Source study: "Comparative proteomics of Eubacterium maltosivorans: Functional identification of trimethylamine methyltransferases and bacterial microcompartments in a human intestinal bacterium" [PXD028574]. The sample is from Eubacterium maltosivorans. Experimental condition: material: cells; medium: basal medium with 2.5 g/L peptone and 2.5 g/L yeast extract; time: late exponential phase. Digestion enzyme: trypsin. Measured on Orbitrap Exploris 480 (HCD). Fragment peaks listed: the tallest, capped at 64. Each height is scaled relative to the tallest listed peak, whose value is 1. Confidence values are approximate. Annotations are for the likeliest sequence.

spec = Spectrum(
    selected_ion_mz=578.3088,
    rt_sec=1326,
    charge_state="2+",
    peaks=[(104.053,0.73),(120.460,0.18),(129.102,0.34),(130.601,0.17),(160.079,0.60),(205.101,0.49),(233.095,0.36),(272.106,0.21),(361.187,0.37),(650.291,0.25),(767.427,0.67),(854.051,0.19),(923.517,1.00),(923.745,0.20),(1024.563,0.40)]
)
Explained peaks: {"104.053": "Imm-M", "129.102": "y1-H2O", "205.101": "a2", "233.095": "b2", "272.106": "b3-H2O", "767.427": "y7", "923.517": "y9", "1024.563": "y10"}
Proposed peptide: MTGVSLYSVAK
Match probability: 90%
Also possible: nothing close
Modifications: none
Chemical formula: C51H86N12O16S
Precursor mass error: +2.2 ppm
Explained intensity: 68%
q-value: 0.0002
From protein: DAK2 domain-containing protein (CPZ25_006650, A0A4P9C6I4)
Protein positions: 60-70
Protein's organism: Eubacterium maltosivorans
Residues the ladder does not order: G3-V4, S5-K11